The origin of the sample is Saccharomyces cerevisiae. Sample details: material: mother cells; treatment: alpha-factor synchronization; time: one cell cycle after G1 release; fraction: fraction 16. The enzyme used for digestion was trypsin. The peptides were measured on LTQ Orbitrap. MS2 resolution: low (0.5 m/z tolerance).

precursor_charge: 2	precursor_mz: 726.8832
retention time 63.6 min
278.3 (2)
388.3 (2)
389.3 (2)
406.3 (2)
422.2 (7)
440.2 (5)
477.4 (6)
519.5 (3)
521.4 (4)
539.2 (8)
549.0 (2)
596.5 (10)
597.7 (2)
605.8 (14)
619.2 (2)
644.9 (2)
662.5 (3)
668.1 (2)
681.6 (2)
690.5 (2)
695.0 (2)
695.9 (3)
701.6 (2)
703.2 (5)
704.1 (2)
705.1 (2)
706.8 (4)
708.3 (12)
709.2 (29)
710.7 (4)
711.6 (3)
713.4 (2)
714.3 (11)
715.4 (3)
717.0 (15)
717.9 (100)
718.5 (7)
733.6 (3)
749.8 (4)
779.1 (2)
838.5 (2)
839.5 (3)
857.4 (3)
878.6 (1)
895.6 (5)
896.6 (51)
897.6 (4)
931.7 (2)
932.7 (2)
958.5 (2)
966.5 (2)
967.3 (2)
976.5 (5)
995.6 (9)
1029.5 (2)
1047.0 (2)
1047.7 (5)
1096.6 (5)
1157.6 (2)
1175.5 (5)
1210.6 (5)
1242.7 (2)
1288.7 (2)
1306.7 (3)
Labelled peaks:
596.5  y5
733.6  y6
896.6  y7
995.6  y8
1096.6  y9
605.8  y10^2
662.5  y11^2
857.4  b7
1306.7  y11-NH3
440.2  b4-H2O
539.2  b5-H2O
839.5  b7-H2O
717.9  precursor-H2O^2
597.7  y5 isotope
897.6  y7 isotope
Best candidate: EINTVYHLAQMK[Label:13C(6)], confident
Monoisotopic mass: 1451.7538 Da; Precursor error: -1.4 ppm; Explained intensity: 53%; Bonds covered: 7 of 11; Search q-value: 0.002; Source protein: Nuclear membrane organization protein APQ12 (APQ12, P40532); Neutral mass: 1451.752 Da; Stretches of unproven order: L8-K12